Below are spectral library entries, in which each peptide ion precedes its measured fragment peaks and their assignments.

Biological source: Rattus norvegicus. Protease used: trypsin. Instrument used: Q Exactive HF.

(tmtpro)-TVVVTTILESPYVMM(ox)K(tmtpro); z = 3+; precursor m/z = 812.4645
136.076	7	immonium Y
157.097	3	int. SP-CO
167.081	4	int. SP-H2O
183.113	2	?
185.092	6	int. SP
187.144	2	int. TI-CO
199.180	2	int. IL-CO
215.139	2	int. TI
227.175	2	int. IL
230.170	3	?
233.128	13	int. PY-CO
235.144	2	?
243.134	5	int. LE
261.124	18	int. PY
266.150	3	?
299.681	2	y2++
305.215	4	cleaved tag
312.155	2	int. LES-H2O
330.166	2	int. LES
348.156	6	int. SPY
360.192	9	int. PYV
388.288	3	?
406.262	5	b1
447.224	3	int. SPYV
451.320	22	y1
505.330	17	b2
534.357	17	y2-CH4SO
576.404	2	a3
598.355	19	y2
603.396	2	?
604.399	57	b3
665.398	33	y3-CH4SO
675.473	2	a4
703.467	55	b4
729.396	43	y3
764.466	14	y4-CH4SO
786.504	32	b5-H2O
804.515	23	b5
828.464	18	y4
843.524	6	?
861.535	5	?
869.541	61	?
887.552	100	b6-H2O
905.562	31	b6
927.529	6	y5-CH4SO
954.630	2	?
974.619	2	?
990.652	3	a7
991.529	8	y5
1000.636	54	b7-H2O
1018.647	19	b7
1024.582	31	y6-CH4SO
1088.580	42	y6
1111.614	11	y7-CH4SO
1131.732	15	b8
1175.611	11	y7
1222.646	2	?
1240.656	4	y8-CH4SO
1260.774	10	b9
1304.656	4	y8
1329.796	4	b10-H2O
1347.807	6	b10
1353.742	2	y9-CH4SO
1417.738	2	y9
Estimated confidence: very strong, 99%

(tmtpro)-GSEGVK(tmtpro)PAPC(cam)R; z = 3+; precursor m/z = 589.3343
110.071	32	?
112.087	3	immonium R-NH3
115.052	3	?
118.062	2	?
136.076	12	?
141.102	3	?
158.093	3	y1-NH3
169.097	3	?
175.119	17	y1
230.170	13	?
232.177	5	?
233.180	9	?
258.091	3	?
304.162	3	?
305.215	14	cleaved tag
318.123	3	y2-NH3
323.225	42	?
348.257	2	?
376.252	5	?
388.288	8	?
415.176	13	y3-NH3
432.202	7	y3
435.259	3	?
451.320	14	?
468.295	5	?
507.272	2	?
558.356	3	?
569.857	3	?
578.311	4	b3
579.379	2	?
580.362	2	?
600.292	24	y5
635.332	7	b4
706.405	3	a5
729.351	2	?
734.401	5	b5
751.433	3	?
796.421	3	?
1005.562	3	?
1009.578	7	?
1011.505	3	?
1020.009	10	?
1021.489	2	?
1028.544	5	?
1032.591	4	y6
1033.567	3	?
1166.702	15	b6
1188.686	11	y8
1194.699	9	?
1252.703	9	?
1333.785	9	?
1461.783	5	?
1517.848	3	?
1533.813	4	?
1536.823	4	?
1587.826	6	?
1604.848	58	?
1608.860	100	?
1635.856	3	?
1765.986	41	parent
2014.976	3	?
2031.990	11	?
2193.121	5	?
2195.133	8	?
Estimated confidence: very strong, 99%

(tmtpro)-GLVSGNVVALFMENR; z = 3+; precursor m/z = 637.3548
120.081	6	immonium F
143.118	2	int. VA-CO
145.061	4	int. SG
157.133	2	int. AL-CO
158.092	2	y1-NH3
169.097	2	?
171.113	3	int. VA
171.149	1	?
172.072	4	int. GN
175.119	7	y1
185.128	2	int. AL
186.124	2	?
214.082	2	?
226.119	3	?
233.165	2	int. LF-CO
251.121	2	int. FM-CO
259.104	14	int. SGN
261.160	2	int. LF
272.135	5	y2-NH3
279.116	2	int. FM
284.197	2	int. VAL
287.698	2	?
289.162	13	y2
313.151	3	?
332.197	3	int. ALF
358.172	2	int. VSGN
362.236	4	b1
407.741	2	?
412.219	2	?
418.204	6	y3
447.326	3	a2
451.320	2	?
475.320	25	b2
532.218	3	y4-NH3
546.393	3	a3
549.245	15	y4
564.403	1	?
573.385	3	?
574.388	50	b3
643.410	8	b4-H2O
645.425	1	?
661.420	20	b4
679.286	3	y5-NH3
696.313	41	y5
700.431	10	b5-H2O
718.442	25	b5
787.463	5	?
792.373	2	y6-NH3
801.347	2	?
804.490	9	a6
809.397	33	y6
831.482	5	?
832.484	100	b6
863.407	3	y7-NH3
880.434	74	y7
886.531	2	?
903.560	6	a7
931.553	44	b7
962.475	2	y8-NH3
979.503	48	y8
985.600	4	?
1030.621	5	b8
1078.570	4	y9
1101.660	2	b9
Estimated confidence: very strong, 99%

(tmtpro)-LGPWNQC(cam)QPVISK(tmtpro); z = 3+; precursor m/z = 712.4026
110.071	6	?
159.092	5	immonium W
169.134	29	int. PV-CO
178.064	7	?
197.128	20	int. PV
198.087	3	?
226.082	5	?
230.170	7	?
233.180	4	?
243.109	10	int. NQ
272.070	7	?
284.139	3	int. PW
289.097	13	int. QC(cam)
305.214	9	cleaved tag
310.213	3	int. PVI
323.225	5	?
388.289	3	?
390.304	8	a1
398.183	4	int. PWN
399.145	3	?
418.299	38	b1
451.320	29	y1
474.317	3	?
475.320	59	b2
537.349	4	?
538.352	79	y2
572.373	11	b3
583.262	3	?
650.434	5	?
651.436	69	y3
730.457	38	a4
743.438	4	?
750.505	15	y4
757.449	3	?
758.452	66	b4
775.479	5	?
844.499	6	a5
846.555	4	?
847.557	100	y5
872.495	55	b5
889.522	8	?
957.606	9	y6-H2O
958.591	8	y6-NH3
972.558	4	a6
975.617	3	y6
983.528	9	b6-NH3
1000.554	50	b6
1017.577	3	?
1052.548	6	?
1069.575	15	?
1115.564	3	?
1132.590	5	a7
1135.647	3	y7
1143.558	8	b7-NH3
1160.585	24	b7
1177.612	5	?
1197.636	4	?
1260.649	4	a8
1271.619	5	b8-NH3
1288.644	15	b8
1385.696	4	b9
1975.049	5	?
1978.058	5	?
2135.188	8	parent
Estimated confidence: very strong, 99%

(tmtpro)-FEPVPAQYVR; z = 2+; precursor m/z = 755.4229
110.071	20	?
120.081	5	immonium F
136.076	3	immonium Y
169.097	2	?
175.119	11	y1
183.149	2	?
230.170	6	?
232.177	2	?
233.180	4	?
252.109	8	?
297.156	7	int. PAQ
305.215	7	cleaved tag
322.241	2	?
323.225	6	?
347.183	3	?
348.220	2	?
348.257	4	?
365.194	2	?
424.288	4	a1
451.320	4	?
452.283	9	b1
460.220	3	int. PAQY
468.279	2	?
505.296	2	?
534.303	4	?
553.331	2	a2
559.288	3	int. PAQYV
581.326	12	b2
606.342	2	?
608.279	7	?
647.369	2	?
661.458	2	?
678.379	3	b3
710.327	2	?
716.373	7	y6-NH3
721.368	2	?
727.353	4	?
733.400	10	y6
738.322	2	?
746.430	2	?
749.453	4	a4
767.428	2	?
777.447	18	b4
822.419	2	?
854.459	2	?
912.494	2	y8-NH3
929.520	37	y8
945.538	3	b6
953.529	2	?
1001.529	2	?
1042.591	2	?
1058.564	10	y9
1073.596	3	b7
1205.636	5	?
1224.747	2	?
1277.667	5	?
1280.676	5	?
1331.680	10	?
1335.694	15	?
1340.643	3	?
1348.704	87	?
1352.717	97	?
1378.707	12	?
1509.845	100	parent
Estimated confidence: very strong, 99%